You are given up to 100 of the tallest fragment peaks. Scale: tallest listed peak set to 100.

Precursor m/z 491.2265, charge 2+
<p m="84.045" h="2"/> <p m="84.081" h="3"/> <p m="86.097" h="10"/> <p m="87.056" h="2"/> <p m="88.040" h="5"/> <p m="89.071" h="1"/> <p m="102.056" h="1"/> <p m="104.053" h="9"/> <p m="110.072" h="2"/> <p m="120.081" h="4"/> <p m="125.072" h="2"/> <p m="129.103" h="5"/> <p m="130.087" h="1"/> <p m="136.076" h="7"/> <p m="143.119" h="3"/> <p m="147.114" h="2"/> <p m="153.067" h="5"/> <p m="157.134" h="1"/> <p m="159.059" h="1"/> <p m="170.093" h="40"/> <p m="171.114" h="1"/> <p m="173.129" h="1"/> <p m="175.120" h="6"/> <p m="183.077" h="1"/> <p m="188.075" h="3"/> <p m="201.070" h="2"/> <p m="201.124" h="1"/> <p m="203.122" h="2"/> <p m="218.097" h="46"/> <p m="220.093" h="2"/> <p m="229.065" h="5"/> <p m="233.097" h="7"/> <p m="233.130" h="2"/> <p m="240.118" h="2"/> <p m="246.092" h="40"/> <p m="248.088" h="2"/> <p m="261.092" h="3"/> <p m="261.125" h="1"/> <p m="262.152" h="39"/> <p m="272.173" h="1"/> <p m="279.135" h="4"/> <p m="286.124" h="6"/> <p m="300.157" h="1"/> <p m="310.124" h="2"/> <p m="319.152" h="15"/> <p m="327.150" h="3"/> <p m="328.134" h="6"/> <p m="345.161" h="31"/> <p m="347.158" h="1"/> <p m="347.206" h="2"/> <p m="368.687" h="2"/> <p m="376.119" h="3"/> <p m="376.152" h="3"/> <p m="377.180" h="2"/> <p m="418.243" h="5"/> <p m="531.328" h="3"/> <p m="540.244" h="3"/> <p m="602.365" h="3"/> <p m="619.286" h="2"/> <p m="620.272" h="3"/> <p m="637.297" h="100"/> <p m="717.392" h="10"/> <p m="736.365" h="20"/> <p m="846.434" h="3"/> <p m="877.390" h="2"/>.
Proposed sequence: NMVPYDSR
Certainty: 99%
Mods: none
Molecular formula: C41H64N12O14S
Calculated monoisotopic mass: 980.4386 Da
Mass error: -0.1 ppm
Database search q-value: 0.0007
Measured neutral mass: 980.438 Da
Ion assignments: 87.056 = a1, 88.040 = immonium D, 104.053 = immonium M, 136.076 = immonium Y, 175.120 = y1, 218.097 = a2, 229.065 = b2-NH3, 233.130 = internal-PY-CO, 246.092 = b2, 261.125 = internal-PY, 262.152 = y2, 319.152 = y5++, 327.150 = b3-H2O, 328.134 = b3-NH3, 345.161 = b3, 368.687 = y6++, 376.152 = internal-PYD, 377.180 = y3, 540.244 = y4, 619.286 = y5-H2O, 620.272 = y5-NH3, 637.297 = y5, 736.365 = y6

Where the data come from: Sample details: organism: mouse cecal microbiota; treatment: 100% U-13C glucose labelling; medium: deoxygenated M9 medium with 0.3 g/L sodium thioglycolate; setting: anaerobic incubation. The proteins were cleaved with trypsin. Measured on Orbitrap Fusion Lumos (HCD).